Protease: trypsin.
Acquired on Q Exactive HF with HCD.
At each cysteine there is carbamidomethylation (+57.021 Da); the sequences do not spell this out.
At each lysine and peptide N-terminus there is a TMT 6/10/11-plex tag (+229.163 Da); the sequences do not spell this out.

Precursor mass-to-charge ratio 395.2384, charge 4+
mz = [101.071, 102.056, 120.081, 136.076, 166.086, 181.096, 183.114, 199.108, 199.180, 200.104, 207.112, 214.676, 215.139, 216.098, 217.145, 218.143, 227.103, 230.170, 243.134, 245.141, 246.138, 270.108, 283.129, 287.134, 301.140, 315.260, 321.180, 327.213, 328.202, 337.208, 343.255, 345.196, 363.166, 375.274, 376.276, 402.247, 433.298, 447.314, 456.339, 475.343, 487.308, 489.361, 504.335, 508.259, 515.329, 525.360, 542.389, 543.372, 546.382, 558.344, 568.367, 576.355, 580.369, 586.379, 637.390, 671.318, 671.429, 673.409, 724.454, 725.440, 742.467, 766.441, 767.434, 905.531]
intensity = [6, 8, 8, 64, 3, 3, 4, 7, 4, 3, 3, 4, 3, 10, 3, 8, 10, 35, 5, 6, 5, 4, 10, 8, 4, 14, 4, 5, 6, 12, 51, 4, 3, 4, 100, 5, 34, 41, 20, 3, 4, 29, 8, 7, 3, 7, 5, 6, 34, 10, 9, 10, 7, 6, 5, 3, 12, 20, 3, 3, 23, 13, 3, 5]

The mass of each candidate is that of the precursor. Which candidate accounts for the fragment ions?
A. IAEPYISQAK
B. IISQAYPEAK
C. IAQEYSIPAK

The answer is B. Ion matches (b and y): 3 for A, 11 for B and 3 for C.

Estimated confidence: 99%
Peaks accounted for:
- 101.07: immonium Q
- 102.06: immonium E
- 136.08: immonium Y
- 199.11: PE-CO internal
- 200.10: QA internal
- 216.10: SQ internal
- 227.10: PE internal
- 230.17: whole tag
- 287.13: SQA internal
- 315.26: a1
- 328.20: y4-H2O(2+)
- 337.21: y4(2+)
- 343.26: b1
- 363.17: QAY internal
- 376.28: y1
- 447.31: y2
- 456.34: b2
- 525.36: b3-H2O
- 543.37: b3
- 558.34: y3-H2O
- 576.36: y3
- 671.43: b4
- 673.41: y4
- 724.45: b5-H2O
- 725.44: b5-NH3
- 742.47: b5
- 905.53: b6